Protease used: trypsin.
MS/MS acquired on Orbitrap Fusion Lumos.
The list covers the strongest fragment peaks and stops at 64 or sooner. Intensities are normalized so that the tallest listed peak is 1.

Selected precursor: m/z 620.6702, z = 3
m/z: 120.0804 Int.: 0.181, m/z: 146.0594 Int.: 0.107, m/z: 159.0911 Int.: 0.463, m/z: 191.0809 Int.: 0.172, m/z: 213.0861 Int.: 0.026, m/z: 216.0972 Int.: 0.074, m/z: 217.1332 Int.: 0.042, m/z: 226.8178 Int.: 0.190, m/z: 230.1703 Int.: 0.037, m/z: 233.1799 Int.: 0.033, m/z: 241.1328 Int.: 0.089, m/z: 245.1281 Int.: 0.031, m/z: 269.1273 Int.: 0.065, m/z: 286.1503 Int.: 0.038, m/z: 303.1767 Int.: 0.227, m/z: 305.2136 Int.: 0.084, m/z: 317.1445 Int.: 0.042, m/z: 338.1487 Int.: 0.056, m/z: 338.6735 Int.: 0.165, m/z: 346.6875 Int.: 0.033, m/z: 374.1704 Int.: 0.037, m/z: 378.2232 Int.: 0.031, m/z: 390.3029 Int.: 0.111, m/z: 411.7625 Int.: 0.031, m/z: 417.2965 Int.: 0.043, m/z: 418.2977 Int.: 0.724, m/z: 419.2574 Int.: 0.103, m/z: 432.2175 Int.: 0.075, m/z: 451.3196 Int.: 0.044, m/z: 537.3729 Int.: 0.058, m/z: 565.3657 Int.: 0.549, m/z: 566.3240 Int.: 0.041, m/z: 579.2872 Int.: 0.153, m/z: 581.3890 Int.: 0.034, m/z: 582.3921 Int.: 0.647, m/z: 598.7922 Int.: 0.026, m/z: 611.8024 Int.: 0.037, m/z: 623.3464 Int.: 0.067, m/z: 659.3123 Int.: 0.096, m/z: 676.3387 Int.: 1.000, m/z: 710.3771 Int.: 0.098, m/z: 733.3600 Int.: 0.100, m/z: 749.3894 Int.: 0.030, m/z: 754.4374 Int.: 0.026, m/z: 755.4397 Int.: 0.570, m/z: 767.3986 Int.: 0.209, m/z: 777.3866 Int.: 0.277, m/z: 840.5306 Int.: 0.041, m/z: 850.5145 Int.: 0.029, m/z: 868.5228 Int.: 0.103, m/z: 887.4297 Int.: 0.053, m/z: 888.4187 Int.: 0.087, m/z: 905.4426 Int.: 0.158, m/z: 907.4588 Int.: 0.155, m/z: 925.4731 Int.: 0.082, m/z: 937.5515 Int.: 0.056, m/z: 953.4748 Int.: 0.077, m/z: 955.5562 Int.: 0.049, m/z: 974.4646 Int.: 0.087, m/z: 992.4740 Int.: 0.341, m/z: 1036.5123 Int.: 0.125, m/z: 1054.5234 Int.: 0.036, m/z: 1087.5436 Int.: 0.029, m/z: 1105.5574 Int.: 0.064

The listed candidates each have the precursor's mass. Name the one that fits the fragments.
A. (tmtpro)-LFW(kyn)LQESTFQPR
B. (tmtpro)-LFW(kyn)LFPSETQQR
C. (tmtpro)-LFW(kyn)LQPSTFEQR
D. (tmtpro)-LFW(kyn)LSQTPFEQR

Select D ((tmtpro)-LFW(kyn)LSQTPFEQR). Matched b and y ions per candidate: 6 for A, 7 for B, 9 for C and 14 for D.

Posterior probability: 0.90
Identified fragments:
- 120.0804: imm(F)
- 159.0911: imm(W)
- 216.0972: internal SQ
- 217.1332: internal PF-CO
- 245.1281: internal PF
- 286.1503: y2-NH3
- 303.1767: y2
- 305.2136: intact tag
- 317.1445: internal SQT
- 338.1487: internal FW(kyn)
- 338.6735: y5²⁺
- 374.1704: internal PFE
- 390.3029: a1
- 418.2977: b1
- 432.2175: y3
- 537.3729: a2
- 565.3657: b2
- 579.2872: y4
- 659.3123: y5-NH3
- 676.3387: y5
- 755.4397: b3
- 777.3866: y6
- 840.5306: a4
- 850.5145: b4-H2O
- 868.5228: b4
- 887.4297: y7-H2O
- 888.4187: y7-NH3
- 905.4426: y7
- 937.5515: b5-H2O
- 955.5562: b5
- 974.4646: y8-H2O
- 992.4740: y8
- 1087.5436: y9-H2O
- 1105.5574: y9